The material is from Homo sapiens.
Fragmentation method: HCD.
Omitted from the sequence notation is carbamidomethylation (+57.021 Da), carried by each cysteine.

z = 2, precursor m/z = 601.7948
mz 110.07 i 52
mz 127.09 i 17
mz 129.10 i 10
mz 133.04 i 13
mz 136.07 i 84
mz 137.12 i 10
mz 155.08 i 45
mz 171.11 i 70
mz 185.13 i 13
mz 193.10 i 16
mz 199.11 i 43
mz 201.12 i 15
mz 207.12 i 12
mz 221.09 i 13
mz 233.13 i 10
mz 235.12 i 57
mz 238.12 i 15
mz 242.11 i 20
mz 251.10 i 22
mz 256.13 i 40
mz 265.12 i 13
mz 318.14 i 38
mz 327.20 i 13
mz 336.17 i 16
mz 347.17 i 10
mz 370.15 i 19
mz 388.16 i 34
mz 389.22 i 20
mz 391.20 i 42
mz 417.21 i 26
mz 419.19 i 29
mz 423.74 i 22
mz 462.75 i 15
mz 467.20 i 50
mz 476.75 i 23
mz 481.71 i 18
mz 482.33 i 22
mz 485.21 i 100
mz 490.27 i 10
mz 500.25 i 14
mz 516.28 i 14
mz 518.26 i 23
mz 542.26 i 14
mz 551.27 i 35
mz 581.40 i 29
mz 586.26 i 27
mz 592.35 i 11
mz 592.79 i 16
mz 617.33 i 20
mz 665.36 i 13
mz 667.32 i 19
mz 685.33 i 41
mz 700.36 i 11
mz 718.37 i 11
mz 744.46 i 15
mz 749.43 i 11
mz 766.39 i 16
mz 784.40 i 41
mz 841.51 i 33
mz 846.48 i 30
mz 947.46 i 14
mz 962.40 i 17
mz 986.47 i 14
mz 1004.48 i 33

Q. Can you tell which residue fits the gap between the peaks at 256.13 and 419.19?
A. That is a gap of 163.06, so it matches tyrosine (Y) (residue mass 163.06).

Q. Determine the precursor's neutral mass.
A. 1201.575 Da, i.e. (m/z − 1.00728) × 2.

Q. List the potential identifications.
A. TPGYVVTPHTM
Confidence: confident, 99%

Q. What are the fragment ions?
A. 251.10 y2, 388.16 y3, 485.21 y4, 586.26 y5, 685.33 y6, 784.40 y7, 947.46 y8, 1004.48 y9, 551.27 y10^2, 199.11 b2, 256.13 b3, 419.19 b4, 518.26 b5, 617.33 b6, 718.37 b7, 476.75 b9^2, 370.15 y3-18, 467.20 y4-18, 667.32 y6-18, 766.39 y7-18, 986.47 y9-18, 542.26 y10-18^2, 238.12 b3-18, 500.25 b5-18, 700.36 b7-18, 171.11 a2, 391.20 a4, 490.27 a5, 592.79 precursor-18^2, 127.09 int. PG-28, 155.08 int. PG, 193.10 int. GY-28, 201.12 int. VT, 207.12 int. PH-28, 221.09 int. GY, 235.12 int. PH, 318.14 int. PGY, 336.17 int. TPH, 417.21 int. PGYV, 516.28 int. PGYVV, 110.07 imm. H, 136.07 imm. Y

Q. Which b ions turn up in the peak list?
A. b2, b3, b4, b5, b6, b7 and b9.

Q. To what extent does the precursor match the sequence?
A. Taking 601.7973 as the calculated m/z, the error equals -4.2 ppm.

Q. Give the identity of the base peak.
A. Ion: y4. m/z: 485.21. Corresponds to the last 4 residues (PHTM), charge 1+.